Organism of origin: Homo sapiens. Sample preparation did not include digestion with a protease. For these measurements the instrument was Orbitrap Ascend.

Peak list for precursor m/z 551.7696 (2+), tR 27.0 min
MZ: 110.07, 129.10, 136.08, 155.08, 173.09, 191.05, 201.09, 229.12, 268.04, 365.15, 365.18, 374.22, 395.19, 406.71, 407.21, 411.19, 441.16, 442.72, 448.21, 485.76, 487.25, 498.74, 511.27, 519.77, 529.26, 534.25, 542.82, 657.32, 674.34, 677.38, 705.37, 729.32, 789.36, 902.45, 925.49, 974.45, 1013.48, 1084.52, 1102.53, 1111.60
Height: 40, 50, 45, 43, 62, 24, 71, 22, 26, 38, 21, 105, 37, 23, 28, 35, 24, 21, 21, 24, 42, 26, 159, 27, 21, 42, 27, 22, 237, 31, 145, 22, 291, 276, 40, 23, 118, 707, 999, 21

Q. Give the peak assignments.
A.
  374.22 y3
  511.27 y4
  674.34 y5
  789.36 y6
  395.19 y6++
  902.45 y7
  487.25 y8++
  201.09 b2
  729.32 b6
  1013.48 b8
  657.32 y5-NH3
  442.72 y7-H2O++
  411.19 b4-H2O
  173.09 a2
  1102.53 precursor
  110.07 imm H
  136.08 imm Y

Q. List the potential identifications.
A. EALDYHRQA, almost certain, 99%

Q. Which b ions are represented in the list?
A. b2, b6 and b8.